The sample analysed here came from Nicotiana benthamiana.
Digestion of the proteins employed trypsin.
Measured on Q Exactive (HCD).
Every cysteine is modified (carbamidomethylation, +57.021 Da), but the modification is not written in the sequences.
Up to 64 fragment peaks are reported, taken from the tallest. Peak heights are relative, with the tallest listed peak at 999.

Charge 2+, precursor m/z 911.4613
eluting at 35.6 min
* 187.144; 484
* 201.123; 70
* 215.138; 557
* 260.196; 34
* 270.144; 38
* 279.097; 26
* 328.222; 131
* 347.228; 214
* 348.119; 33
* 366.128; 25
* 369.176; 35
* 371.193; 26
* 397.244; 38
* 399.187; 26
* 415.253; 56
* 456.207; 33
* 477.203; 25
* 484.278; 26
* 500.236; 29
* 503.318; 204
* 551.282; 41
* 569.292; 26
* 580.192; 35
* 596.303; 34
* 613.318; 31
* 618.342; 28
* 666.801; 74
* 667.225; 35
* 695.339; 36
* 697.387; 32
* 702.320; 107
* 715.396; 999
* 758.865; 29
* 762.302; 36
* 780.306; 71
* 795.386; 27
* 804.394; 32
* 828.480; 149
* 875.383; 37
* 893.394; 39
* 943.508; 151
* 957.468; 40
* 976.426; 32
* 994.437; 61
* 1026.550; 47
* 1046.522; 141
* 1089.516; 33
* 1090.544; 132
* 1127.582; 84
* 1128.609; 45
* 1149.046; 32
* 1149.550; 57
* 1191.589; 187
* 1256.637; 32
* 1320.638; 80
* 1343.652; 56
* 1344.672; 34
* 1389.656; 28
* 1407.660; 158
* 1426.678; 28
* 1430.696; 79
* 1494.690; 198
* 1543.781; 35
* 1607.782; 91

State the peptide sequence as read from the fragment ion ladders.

Precursor: m/z 911.4613; charge: 2+; neutral mass: 1820.908 Da.

y series | from C-terminus | start H2O + H+ (19.018):
y2 260.196: +241.178 = a gap that fits K + L/I (order open)
y3 347.228: +87.032 = S
y(n) 503.318: +156.090 = a gap that fits R, or G + V (order open)
y(n) 618.342: +115.024 = D
y(n) 715.396: +97.054 = P
y(n) 828.480: +113.084 = L/I
y(n) 943.508: +115.028 = D
y(n) 1090.544: +147.036 = M(+15.99)
y(n) 1191.589: +101.045 = T
y(n) 1320.638: +129.049 = E
y(n) 1407.660: +87.022 = S
y(n) 1494.690: +87.030 = S
y(n) 1607.782: +113.092 = L/I
Intact peptide (MH+) less the final y ion: 214.13 = a gap that fits L/I + T (order open)

b ladder (N-terminus first), start = proton (1.007):
b2 215.138: +214.131 = a gap that fits L/I + T (order open)
b3 328.222: +113.084 = L/I
b4 415.253: +87.031 = S
b(n) 994.437: +579.184 = an unassigned stretch

Result: [214.131]LSSETM[+15.9949]DLPD[156.090]S[241.178], incomplete where a mass is shown. L is written for L/I.

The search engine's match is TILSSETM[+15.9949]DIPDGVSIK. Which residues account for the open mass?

The gap of 214.131 is TI, calculated 214.132.
The gap of 156.090 is GV, calculated 156.090.
The gap of 241.178 is IK, calculated 241.179.
Peptide mass: 1820.908 Da (calculated).

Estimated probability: 0.99
Peak annotations: 187.144 (a2) | 201.123 (LS internal) | 215.138 (b2) | 260.196 (y2) | 328.222 (b3) | 347.228 (y3) | 369.176 (PDGV internal) | 397.244 (b4-H2O) | 415.253 (b4) | 456.207 (PDGVS internal) | 477.203 (TM[+15.9949]DI internal) | 484.278 (b5-H2O) | 503.318 (y5) | 569.292 (PDGVSI internal) | 596.303 (y11++) | 613.318 (b6-H2O) | 618.342 (y6) | 697.387 (y7-H2O) | 715.396 (y7) | 795.386 (y15-H2O++) | 804.394 (y15++) | 828.480 (y8) | 943.508 (y9) | 976.426 (b9-H2O) | 994.437 (b9) | 1026.550 (y10-CH4SO) | 1089.516 (b10-H2O) | 1090.544 (y10) | 1191.589 (y11) | 1256.637 (y12-CH4SO) | 1320.638 (y12) | 1389.656 (y13-H2O) | 1407.660 (y13) | 1430.696 (y14-CH4SO) | 1494.690 (y14) | 1543.781 (y15-CH4SO) | 1607.782 (y15)